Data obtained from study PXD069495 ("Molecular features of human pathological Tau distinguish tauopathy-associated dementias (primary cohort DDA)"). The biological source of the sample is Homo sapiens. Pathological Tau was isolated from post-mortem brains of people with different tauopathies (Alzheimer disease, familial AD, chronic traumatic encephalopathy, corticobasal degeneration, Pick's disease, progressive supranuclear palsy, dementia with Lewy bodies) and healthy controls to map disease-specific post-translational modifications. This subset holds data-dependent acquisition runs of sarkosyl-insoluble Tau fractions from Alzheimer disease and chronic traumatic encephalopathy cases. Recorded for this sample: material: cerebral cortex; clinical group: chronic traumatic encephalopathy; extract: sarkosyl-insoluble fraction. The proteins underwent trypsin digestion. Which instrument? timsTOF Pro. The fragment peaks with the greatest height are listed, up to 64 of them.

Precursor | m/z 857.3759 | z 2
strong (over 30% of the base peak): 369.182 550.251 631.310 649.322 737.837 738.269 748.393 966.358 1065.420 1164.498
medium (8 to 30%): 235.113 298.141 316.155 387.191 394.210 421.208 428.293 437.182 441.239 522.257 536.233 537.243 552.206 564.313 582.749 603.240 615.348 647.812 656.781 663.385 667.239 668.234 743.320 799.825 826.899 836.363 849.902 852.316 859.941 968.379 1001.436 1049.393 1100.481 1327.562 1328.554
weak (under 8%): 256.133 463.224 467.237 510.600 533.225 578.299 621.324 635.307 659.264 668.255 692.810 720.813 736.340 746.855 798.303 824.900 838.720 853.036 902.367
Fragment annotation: y3 +M[Oxidation]DR (437.182), y4 +D (552.206), y5 +D (667.239), y6 +A (738.269), y7 +N (852.316), y8 +N (966.358), y9 +V (1065.420), y9(2+) (533.225), y10 +V (1164.498), y10(2+) (582.749), y11 +Y (1327.562), y13(2+) +SA (743.320), b3 +DLS (316.155), b4 +A (387.191), b5 +Y (550.251), b6 +V (649.322), b7 +V (748.393), y5-CH4SO (603.240), y8-CH4SO (902.367), y9-CH4SO (1001.436), b3-H2O (298.141), b4-H2O (369.182), b6-H2O (631.310), a5 (522.257), a6 (621.324), int SAYV (421.208)
Match: DLSAYVVNNADDM[Oxidation]DR
Assignment confidence: 99%
Modifications: oxidation on M13
Chemical formula: C69H108N20O29S
Monoisotopic mass: 1712.7312 Da
Bonds covered: 11 of 14
Organism: Homo sapiens
Residues whose order the peaks leave open: D1-L2, M13-R15